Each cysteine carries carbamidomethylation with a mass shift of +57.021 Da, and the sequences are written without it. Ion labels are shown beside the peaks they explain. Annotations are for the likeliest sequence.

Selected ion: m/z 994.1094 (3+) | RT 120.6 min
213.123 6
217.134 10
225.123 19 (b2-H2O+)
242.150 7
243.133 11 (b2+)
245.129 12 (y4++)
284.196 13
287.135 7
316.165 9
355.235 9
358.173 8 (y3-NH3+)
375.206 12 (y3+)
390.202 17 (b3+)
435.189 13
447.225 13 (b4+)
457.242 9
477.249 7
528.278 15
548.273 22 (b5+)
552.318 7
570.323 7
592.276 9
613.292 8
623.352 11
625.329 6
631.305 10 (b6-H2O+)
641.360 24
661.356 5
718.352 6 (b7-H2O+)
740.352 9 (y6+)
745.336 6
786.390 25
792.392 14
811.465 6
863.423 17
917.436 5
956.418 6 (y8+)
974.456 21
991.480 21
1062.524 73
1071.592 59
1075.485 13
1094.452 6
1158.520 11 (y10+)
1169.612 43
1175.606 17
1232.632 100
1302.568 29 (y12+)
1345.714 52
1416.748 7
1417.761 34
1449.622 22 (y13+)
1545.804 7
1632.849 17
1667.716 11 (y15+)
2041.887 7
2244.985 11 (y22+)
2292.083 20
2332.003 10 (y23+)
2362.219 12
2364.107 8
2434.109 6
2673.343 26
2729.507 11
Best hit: [Acetyl]-SLFGTTSGFGTGGTSMFGSTTTDNHNPMK
Match probability: 99%
Mass error: +1.6 ppm | Bond coverage: 14 of 28 | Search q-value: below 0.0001 | Organism: Rattus norvegicus
Probably co-isolated: IGIASQALGIAQASLDCAVK [z=2] - b3+ 284.196, b4+ 355.235, y4+ 477.249, b6+ 570.323, y5+ 592.276, b7+ 641.360, y7+ 792.392, b9+ 811.465, y10+ 1062.524, y11+ 1175.606, y12+ 1232.632, y13+ 1345.714, y14+ 1416.748

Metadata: The analysed material came from Rattus norvegicus. NGF-differentiated PC12 cells were lysed in 8 M urea, reduced, alkylated and digested with trypsin/Lys-C; phosphopeptides were enriched with TiO2. Nano-LC on a PepMap C18 column, 180 min gradient, Q Exactive, label-free quantification. The protease used was trypsin. The instrument in this experiment was Q Exactive.